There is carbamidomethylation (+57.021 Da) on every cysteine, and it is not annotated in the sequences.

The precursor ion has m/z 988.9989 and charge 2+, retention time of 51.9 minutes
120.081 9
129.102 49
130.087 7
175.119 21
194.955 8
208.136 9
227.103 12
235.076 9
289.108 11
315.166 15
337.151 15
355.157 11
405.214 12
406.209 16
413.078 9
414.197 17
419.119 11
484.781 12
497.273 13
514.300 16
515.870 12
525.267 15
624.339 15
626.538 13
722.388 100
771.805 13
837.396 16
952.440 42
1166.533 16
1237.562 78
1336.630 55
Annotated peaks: 175.119 y1; 405.214 y3; 722.388 y6; 837.396 y7; 952.440 y8; 1166.533 y10; 1237.562 y11; 1336.630 y12; 315.166 b3; 525.267 b5-NH3; 624.339 b6-NH3; 414.197 int. GENL; 120.081 imm(F)
Best candidate: KGENLVVAVDDDGLFTER
Certainty: 99%
Chemical formula: C85H137N23O31; Calculated mass: 1975.9851 Da; Share of listed intensity explained: 62%; Bond coverage: 9 of 17; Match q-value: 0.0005; Order taken from the database: K1-E3, N4-V6, V9-D10, G13-F15, T16-E17

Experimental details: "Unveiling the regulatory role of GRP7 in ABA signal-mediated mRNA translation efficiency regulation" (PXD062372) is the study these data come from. Sample source (organism): Arabidopsis thaliana. Sample details: material: seedlings, 3 days old; strain: Col-0; genotype: pACTIN2::FLAG-eL18y transgenic; extract: anti-FLAG immunoprecipitate; method: in-gel digest, nanoLC-MS/MS Q Exactive. Protease for the digest: trypsin. Fragmentation: HCD.